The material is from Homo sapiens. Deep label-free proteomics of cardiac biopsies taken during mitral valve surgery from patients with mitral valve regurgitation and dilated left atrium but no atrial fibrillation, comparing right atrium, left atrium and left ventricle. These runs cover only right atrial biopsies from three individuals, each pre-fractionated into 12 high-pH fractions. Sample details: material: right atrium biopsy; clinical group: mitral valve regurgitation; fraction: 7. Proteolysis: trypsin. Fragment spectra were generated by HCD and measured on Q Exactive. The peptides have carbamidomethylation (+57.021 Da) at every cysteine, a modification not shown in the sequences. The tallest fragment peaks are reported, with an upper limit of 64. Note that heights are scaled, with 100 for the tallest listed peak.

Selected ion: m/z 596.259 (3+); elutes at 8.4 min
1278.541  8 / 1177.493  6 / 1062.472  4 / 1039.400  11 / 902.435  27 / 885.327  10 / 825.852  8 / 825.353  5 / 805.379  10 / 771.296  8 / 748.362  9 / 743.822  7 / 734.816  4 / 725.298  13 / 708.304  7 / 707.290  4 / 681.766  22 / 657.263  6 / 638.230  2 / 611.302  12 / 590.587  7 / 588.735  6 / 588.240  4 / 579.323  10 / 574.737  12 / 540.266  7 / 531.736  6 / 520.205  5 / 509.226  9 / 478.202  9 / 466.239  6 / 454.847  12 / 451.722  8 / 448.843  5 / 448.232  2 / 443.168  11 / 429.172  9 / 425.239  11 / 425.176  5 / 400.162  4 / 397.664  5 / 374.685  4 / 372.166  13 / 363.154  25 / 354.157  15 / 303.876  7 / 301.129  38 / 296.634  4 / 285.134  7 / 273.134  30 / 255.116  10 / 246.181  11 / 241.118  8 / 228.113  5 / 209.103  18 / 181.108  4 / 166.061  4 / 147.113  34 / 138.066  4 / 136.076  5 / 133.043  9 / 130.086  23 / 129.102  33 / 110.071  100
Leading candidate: no confident match
Precursor neutral mass: 1785.755 Da